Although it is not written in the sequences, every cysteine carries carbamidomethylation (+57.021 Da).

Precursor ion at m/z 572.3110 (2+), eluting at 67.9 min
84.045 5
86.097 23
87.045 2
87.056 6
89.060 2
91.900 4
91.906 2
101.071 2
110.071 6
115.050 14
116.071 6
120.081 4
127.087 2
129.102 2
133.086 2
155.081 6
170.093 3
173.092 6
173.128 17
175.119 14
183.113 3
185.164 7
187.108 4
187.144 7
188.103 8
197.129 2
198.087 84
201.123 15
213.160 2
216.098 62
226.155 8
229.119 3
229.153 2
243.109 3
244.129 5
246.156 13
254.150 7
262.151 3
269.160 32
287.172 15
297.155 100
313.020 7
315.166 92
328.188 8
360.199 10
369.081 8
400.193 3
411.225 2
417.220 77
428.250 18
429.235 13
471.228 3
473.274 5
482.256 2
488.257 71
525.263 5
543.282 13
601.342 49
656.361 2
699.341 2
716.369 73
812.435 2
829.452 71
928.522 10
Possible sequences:
1. [Carbamyl]-ATVLDLAGNAR - confident, 99%
Monoisotopic mass: 1142.6044 Da; Mass error: +2.7 ppm; Bonds covered: 10 of 10; Organism: Homo sapiens; Observed mass: 1142.607 Da
Interpreted peaks: 175.119 (y1) | 246.156 (y2) | 360.199 (y3) | 417.220 (y4) | 488.257 (y5) | 601.342 (y6) | 716.369 (y7) | 829.452 (y8) | 928.522 (y9) | 115.050 (b1) | 216.098 (b2) | 315.166 (b3) | 428.250 (b4) | 543.282 (b5) | 656.361 (b6) | 400.193 (y4-NH3) | 471.228 (y5-NH3) | 699.341 (y7-NH3) | 198.087 (b2-H2O) | 297.155 (b3-H2O) | 525.263 (b5-H2O) | 87.056 (a1) | 188.103 (a2) | 287.172 (a3) | 173.128 (internal-TV-CO) | 183.113 (internal-TV-H2O) | 185.164 (internal-VL-CO) | 201.123 (internal-TV) | 213.160 (internal-VL) | 229.119 (internal-LD) | 243.109 (internal-AGN) | 328.188 (internal-VLD) | 429.235 (internal-TVLD) | 86.097 (imm L/I)

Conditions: Sample from Homo sapiens. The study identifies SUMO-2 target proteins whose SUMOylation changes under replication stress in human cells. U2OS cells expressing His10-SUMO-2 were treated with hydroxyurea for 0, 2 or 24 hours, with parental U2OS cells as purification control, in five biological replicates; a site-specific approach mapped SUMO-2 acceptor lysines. The peptides result from digestion with trypsin. Fragmentation was done with HCD.